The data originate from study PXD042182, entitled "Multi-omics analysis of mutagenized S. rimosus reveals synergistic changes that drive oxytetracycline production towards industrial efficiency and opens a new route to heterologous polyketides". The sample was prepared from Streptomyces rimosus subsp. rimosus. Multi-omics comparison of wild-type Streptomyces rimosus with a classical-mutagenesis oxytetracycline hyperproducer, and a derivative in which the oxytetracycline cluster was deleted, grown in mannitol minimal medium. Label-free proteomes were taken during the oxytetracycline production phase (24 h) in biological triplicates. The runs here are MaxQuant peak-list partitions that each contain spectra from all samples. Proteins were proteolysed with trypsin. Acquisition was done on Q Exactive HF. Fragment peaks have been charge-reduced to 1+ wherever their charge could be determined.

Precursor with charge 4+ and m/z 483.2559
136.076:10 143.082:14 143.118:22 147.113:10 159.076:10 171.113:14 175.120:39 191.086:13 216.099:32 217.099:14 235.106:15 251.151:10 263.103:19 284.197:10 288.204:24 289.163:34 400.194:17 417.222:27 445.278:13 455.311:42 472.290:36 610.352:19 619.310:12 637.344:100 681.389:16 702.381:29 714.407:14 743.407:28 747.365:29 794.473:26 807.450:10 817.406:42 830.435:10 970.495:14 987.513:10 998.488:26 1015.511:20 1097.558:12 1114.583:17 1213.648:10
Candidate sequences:
1. QGHILTNNHVVASAAQGGR (90%)
Molecular formula: C80H132N30O26; Theoretical neutral mass: 1928.9929 Da; Mass error: +0.8 ppm; Matched intensity: 25%; Cleavages seen: 6 of 18; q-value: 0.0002; Measured neutral mass: 1928.994 Da; Residues the ladder does not order: Q1-H9, A12-A15
Matched peaks: y1 = 175.120, y3 = 289.163, y4-NH3 = 400.194, y4 = 417.222, a9 = 987.513, b9-NH3 = 998.488, b9 = 1015.511, b10-NH3 = 1097.558, b10 = 1114.583, b11 = 1213.648